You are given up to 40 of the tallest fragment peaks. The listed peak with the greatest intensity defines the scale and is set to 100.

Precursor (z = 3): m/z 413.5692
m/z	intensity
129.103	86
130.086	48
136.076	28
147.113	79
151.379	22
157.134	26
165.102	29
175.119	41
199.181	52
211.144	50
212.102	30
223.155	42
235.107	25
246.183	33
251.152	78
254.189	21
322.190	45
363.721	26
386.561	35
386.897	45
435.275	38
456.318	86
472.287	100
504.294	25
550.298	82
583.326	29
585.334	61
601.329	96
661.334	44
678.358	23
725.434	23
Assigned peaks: y1 +K at 147.113, y2 +V at 246.183, y4 +PL at 456.318, b2 +HL at 251.152, b3 +A at 322.190, b4 +I at 435.275, y1-18 at 129.103, y1-17 at 130.086, b5-18 at 504.294, a2 at 223.155
Rank 1: HLAISNM[+15.9949]PLVK
Estimated probability: 0.99
Close rivals: none close
Modified residues: oxidation on M7
Theoretical neutral mass: 1237.6853 Da
Precursor mass error: +0.4 ppm
Backbone bonds with an ion: 6 of 10
Order not fixed by the main ion series: H1-L2, S5-M7, P8-L9

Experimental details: Material from Mus musculus was analysed. Digested with trypsin. Fragmentation was carried out by HCD, with Orbitrap Exploris 480 as the instrument.